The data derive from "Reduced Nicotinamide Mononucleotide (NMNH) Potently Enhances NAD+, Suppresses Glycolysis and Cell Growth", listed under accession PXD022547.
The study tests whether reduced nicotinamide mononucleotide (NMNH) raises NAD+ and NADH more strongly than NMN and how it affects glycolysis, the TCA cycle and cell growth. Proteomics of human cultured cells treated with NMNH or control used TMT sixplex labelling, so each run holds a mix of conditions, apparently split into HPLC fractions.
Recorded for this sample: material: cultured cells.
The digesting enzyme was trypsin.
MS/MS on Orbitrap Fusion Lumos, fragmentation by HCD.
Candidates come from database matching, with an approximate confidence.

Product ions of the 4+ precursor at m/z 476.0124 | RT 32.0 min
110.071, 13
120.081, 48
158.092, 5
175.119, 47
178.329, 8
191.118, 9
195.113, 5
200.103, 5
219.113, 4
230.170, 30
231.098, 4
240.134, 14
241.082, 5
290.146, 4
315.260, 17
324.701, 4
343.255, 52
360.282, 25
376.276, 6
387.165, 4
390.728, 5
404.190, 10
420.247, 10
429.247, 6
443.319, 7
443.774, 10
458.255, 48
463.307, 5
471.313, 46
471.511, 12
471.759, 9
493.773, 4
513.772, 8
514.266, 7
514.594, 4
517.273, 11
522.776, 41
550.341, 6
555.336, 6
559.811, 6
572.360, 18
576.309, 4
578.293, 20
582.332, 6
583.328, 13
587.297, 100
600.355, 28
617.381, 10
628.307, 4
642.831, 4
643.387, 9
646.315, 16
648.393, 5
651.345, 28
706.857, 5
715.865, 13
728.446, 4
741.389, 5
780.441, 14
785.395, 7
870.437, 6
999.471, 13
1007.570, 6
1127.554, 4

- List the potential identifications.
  {"LQEK[TMT6plex]EELRELNDR": "confident"}

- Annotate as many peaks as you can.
  158.092 is y1-NH3 | 175.119 is y1 | 230.170 is intact tag | 290.146 is y2 | 387.165 is y3-NH3 | 404.190 is y3 | 420.247 is b5-H2O(2+) | 429.247 is b5(2+) | 458.255 is y7(2+) | 471.511 is precursor-H2O(4+) | 471.759 is precursor-NH3(4+) | 493.773 is b6(2+) | 513.772 is y8-H2O(2+) | 514.266 is y8-NH3(2+) | 517.273 is y4 | 522.776 is y8(2+) | 576.309 is b12(3+) | 578.293 is y9-H2O(2+) | 587.297 is y9(2+) | 628.307 is y5-H2O | 646.315 is y5 | 728.446 is b4 | 785.395 is y6-NH3

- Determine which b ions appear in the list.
  b4, b5, b6 and b12.

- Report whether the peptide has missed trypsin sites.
  Missed cleavages: 2; C-terminal to K4 and R8.